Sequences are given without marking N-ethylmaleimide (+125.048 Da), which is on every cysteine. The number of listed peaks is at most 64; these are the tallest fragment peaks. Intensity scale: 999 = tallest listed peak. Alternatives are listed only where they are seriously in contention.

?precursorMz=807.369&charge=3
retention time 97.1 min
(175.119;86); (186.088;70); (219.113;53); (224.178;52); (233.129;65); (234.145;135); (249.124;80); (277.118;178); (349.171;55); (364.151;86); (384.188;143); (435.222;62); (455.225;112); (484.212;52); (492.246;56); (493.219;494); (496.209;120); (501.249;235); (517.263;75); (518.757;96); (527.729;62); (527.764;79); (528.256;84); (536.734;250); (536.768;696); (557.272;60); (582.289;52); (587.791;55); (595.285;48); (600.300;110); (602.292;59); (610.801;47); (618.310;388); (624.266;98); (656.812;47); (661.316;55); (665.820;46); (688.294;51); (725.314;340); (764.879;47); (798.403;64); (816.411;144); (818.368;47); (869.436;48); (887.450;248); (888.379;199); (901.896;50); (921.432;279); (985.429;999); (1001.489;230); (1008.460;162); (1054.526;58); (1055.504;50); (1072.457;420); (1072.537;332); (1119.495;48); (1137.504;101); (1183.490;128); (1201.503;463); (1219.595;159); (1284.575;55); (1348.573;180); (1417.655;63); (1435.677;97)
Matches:
  KADTTTPTANAFESPYTQM[Oxidation]DSK	0.99
Mods: oxidation on M19; Elemental formula: C102H158N26O40S; Calculated monoisotopic mass: 2419.0849 Da; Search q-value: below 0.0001; Protein match: Homeotic protein female sterile (fs(1)h, P13709); Location: 401-422; Protein's organism: Drosophila melanogaster; Observed mass: 2419.085 Da
Peak assignments: {"y8": 985.43, "b11++": 536.77, "y8++": 493.22, "y10": 1201.50, "y9": 1072.46, "b6": 618.31, "y6": 725.31, "b11": 1072.54, "y8-CH4SO": 921.43, "y9++": 536.73, "b9": 887.45, "b10++": 501.25, "b10": 1001.49, "y7": 888.38, "y11": 1348.57, "int(FE)": 277.12, "y9-CH4SO": 1008.46, "b12": 1219.60, "b8": 816.41, "int(PTAN)": 384.19, "y2": 234.15, "y10-H2O": 1183.49, "y4": 496.21, "int(PTANA)": 455.23, "b6-H2O": 600.30, "b21++": 1137.50, "y5": 624.27, "b14": 1435.68, "int(FES)": 364.15, "b11-NH3++": 528.26, "int(FE-CO)": 249.12, "b11-H2O++": 527.76, "b5": 517.26, "int(AN)": 186.09, "b8-H2O": 798.40, "b14-H2O": 1417.66, "b9-H2O++": 435.22, "y9-H2O++": 527.73, "int(PTANAF)": 602.29, "b11-H2O": 1054.53, "b10-H2O++": 492.25, "y3": 349.17, "y11-CH4SO": 1284.58, "y6-CH4SO": 661.32, "int(AF)": 219.11, "y8-H2O++": 484.21, "y16++": 901.90, "b11-NH3": 1055.50, "b9-H2O": 869.44, "b13-H2O++": 665.82}

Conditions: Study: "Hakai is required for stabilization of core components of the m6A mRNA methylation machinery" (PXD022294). Taxonomy: Drosophila melanogaster. Sample conditions: strain: S2R+; material: cells; genotype: control knockdown (lacZ dsRNA). Digestion protease: trypsin. Note that the data were acquired on Q Exactive Plus with HCD fragmentation.